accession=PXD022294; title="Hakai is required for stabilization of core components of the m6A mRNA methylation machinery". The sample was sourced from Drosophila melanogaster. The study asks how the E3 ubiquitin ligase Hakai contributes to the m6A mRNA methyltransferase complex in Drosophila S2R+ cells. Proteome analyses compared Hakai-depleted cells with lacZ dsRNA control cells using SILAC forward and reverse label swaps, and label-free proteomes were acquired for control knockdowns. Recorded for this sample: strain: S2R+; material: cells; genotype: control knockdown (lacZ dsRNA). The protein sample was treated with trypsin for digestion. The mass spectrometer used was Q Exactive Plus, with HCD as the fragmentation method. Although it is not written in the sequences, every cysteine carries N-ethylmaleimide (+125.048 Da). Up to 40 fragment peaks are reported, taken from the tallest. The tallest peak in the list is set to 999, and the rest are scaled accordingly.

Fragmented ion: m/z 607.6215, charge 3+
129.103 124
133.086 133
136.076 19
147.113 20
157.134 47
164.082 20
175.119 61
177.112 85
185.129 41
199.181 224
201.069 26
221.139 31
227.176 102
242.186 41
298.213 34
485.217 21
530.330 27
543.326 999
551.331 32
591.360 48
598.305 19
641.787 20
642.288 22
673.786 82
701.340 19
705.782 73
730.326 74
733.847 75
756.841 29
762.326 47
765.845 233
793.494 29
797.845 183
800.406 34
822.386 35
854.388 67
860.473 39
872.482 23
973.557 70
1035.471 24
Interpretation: ILALCM(+15.99)GNHELYM(+15.99)R (99%)
Error: +0.4 ppm | Share of listed intensity explained: 40% | Cleavages seen: 8 of 13 | Observed mass: 1819.843 Da
Identified fragments:
immonium Y	136.076
y1	175.119
a2	199.181
b2	227.176
b3	298.213
y3	485.217
y4	598.305
y10-CH4SO^2	673.786
y10^2	705.782
y11-CH4SO^2	730.326
y11^2	762.326
y12-CH4SO^2	765.845
y12^2	797.845
y6-CH4SO	800.406
y13-CH4SO^2	822.386
y13^2	854.388
y8	1035.471